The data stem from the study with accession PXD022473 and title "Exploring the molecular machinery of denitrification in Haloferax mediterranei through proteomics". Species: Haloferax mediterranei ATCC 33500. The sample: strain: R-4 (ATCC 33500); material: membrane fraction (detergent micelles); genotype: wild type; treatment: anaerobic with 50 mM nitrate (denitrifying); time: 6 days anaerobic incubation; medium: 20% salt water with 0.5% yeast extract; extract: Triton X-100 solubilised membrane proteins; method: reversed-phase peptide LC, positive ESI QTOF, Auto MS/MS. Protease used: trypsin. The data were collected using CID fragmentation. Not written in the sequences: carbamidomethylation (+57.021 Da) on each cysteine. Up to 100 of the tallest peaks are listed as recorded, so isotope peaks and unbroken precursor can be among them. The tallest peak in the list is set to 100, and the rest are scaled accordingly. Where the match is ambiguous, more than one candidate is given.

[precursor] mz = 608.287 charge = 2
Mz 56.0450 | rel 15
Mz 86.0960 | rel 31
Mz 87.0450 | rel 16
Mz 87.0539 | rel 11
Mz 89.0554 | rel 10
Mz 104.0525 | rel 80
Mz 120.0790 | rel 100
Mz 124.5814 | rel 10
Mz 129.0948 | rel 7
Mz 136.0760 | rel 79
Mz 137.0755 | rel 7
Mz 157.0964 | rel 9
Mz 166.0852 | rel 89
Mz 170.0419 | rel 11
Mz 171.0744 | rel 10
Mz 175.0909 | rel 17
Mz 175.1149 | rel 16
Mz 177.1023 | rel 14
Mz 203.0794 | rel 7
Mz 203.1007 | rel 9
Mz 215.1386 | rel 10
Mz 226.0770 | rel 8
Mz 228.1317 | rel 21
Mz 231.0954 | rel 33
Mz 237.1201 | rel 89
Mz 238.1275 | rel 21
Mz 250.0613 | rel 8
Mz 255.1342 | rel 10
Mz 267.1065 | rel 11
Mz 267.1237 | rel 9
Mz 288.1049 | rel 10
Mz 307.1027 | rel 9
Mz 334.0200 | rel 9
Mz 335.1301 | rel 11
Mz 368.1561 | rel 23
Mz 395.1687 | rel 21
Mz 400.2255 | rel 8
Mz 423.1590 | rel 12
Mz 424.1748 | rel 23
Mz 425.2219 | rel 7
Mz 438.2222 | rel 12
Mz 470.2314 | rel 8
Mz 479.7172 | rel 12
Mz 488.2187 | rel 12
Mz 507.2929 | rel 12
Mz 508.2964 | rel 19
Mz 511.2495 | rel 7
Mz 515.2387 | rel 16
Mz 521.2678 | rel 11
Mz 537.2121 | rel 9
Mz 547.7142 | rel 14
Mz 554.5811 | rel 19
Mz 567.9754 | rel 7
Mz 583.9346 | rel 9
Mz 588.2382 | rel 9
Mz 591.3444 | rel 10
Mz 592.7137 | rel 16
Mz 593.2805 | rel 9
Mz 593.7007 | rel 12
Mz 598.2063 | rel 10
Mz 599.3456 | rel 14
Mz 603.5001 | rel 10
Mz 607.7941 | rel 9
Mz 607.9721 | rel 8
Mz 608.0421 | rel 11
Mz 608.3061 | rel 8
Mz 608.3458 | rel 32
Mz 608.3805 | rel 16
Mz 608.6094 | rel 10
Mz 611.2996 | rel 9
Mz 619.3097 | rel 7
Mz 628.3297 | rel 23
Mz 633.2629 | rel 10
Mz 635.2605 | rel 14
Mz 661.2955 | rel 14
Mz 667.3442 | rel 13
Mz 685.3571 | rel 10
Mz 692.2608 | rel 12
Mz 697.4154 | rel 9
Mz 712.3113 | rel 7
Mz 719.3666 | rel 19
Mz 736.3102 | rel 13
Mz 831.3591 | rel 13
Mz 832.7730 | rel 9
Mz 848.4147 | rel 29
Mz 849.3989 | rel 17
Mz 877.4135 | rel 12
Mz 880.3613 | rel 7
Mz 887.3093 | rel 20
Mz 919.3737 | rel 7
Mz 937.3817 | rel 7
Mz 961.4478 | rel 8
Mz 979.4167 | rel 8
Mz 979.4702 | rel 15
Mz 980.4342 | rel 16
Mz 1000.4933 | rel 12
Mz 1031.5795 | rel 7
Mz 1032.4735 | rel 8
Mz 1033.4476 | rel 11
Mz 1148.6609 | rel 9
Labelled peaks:
166.0852 y1
237.1201 y2
368.1561 y3
588.2382 y5
231.0954 b2
515.2387 b5
628.3297 b6
685.3571 b7
848.4147 b8
979.4702 b9
611.2996 b6-NH3
667.3442 b7-H2O
961.4478 b9-H2O
1032.4735 b10-H2O
1033.4476 b10-NH3
203.1007 a2
228.1317 internal IN
86.0960 immonium L/I
87.0539 immonium N
104.0525 immonium M
120.0790 immonium F
136.0760 immonium Y
Sequence: TEGINIGYMAF
Match probability: 0.99
Chemical formula: C55H82N12O17S | Share of listed intensity explained: 44% | Protein's organism: Haloferax mediterranei | Measured neutral mass: 1214.559 Da | Termini: one end was not made by the enzyme | Order not fixed by the main ion series: T1-E2, G3-N5